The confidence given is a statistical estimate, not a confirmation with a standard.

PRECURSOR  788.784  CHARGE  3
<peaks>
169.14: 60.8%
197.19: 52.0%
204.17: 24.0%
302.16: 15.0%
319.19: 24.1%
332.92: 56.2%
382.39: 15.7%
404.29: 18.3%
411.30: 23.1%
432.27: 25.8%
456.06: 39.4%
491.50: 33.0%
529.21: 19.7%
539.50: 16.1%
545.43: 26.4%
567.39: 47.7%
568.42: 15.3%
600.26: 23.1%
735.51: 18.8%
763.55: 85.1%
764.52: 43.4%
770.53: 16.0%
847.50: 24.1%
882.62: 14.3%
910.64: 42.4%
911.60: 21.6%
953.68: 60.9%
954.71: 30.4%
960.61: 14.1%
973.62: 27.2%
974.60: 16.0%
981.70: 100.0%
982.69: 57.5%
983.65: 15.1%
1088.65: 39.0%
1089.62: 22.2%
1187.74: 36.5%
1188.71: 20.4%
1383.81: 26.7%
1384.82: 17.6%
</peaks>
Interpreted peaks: 204.17 -> y2, 319.19 -> y3, 432.27 -> y4, 545.43 -> y5, 973.62 -> y10, 1088.65 -> y11, 1187.74 -> y12, 1383.81 -> y14, 567.39 -> b5, 332.92 -> b6²⁺, 763.55 -> b7, 382.39 -> b7²⁺, 456.06 -> b8²⁺, 981.70 -> b9, 491.50 -> b9²⁺, 302.16 -> y3-NH3, 735.51 -> a7, 882.62 -> a8, 953.68 -> a9, 910.64 -> b8 or b18²⁺, 568.42 -> b5+i, 764.52 -> b7+i, 974.60 -> y10+i, 982.69 -> b9+i, 1089.62 -> y11+i, 1188.71 -> y12+i, 1384.82 -> y14+i
Proposed peptide: TRPVLPVFAPVVDGNGSLLLDGK
Match confidence: 0.99
PTMs: none
Bonds covered: 12 of 22
Protein match: Protein kinase domain-containing protein (Tb10.6k15.1800, Q38AA0)
Organism: Trypanosoma brucei
Measured neutral mass: 2363.330 Da
Order taken from the database: T1-L5, P10-V11, G14-L18, G22-K23

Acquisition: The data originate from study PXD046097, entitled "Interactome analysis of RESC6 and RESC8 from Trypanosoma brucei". The sample originates from Trypanosoma brucei. Sample conditions: strain: procyclic form 29-13; material: mitochondrial extract; extract: streptavidin pulldown of biotinylated proteins; genotype: RESC8-TurboID, RESC14 RNAi. Proteins were subjected to digestion with trypsin. Setup: Orbitrap Fusion Lumos, HCD. Fragment masses are of low resolution, good to about 0.5 m/z.